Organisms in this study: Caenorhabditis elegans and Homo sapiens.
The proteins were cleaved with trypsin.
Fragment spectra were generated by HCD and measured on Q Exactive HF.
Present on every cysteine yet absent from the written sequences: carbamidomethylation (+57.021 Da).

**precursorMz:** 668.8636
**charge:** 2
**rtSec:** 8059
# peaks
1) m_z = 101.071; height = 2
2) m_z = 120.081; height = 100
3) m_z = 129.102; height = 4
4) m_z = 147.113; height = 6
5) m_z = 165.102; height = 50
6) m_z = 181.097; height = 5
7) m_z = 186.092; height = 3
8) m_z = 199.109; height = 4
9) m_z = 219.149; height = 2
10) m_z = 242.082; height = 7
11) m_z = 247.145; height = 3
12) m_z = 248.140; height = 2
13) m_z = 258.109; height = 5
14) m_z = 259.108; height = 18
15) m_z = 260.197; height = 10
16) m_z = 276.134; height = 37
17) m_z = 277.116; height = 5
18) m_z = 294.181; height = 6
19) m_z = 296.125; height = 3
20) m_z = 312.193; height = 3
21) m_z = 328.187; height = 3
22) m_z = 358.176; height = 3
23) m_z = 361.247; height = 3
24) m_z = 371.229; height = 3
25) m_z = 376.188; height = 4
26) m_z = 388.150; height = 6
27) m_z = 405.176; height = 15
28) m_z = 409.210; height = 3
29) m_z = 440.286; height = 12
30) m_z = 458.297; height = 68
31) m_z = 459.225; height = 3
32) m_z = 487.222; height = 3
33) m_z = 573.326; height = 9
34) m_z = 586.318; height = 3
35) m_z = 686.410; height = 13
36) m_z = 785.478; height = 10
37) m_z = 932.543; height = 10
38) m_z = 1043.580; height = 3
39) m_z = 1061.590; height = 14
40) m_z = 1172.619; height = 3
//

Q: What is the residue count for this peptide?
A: It has 11 residues.

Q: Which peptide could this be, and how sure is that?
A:
  FQEFVLDPTLK, probability 0.99

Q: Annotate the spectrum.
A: 101.071 [Imm-Q] | 120.081 [Imm-F] | 129.102 [y1-H2O] | 147.113 [y1] | 181.097 [int PT-H2O] | 199.109 [int PT] | 219.149 [int FV-CO] | 247.145 [int FV] | 248.140 [a2] | 258.109 [int QE] | 259.108 [b2-NH3] | 260.197 [y2] | 276.134 [b2] | 294.181 [int PTL-H2O] | 312.193 [int PTL] | 328.187 [int VLD] | 358.176 [int EFV-H2O] | 361.247 [y3] | 376.188 [int EFV] | 388.150 [b3-NH3] | 405.176 [b3] | 440.286 [y4-H2O] | 458.297 [y4] | 573.326 [y5] | 586.318 [y10-H2O++] | 686.410 [y6] | 785.478 [y7] | 932.543 [y8] | 1043.580 [y9-H2O] | 1061.590 [y9]

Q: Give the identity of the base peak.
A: m/z 120.081 = Imm-F; the immonium ion of phenylalanine.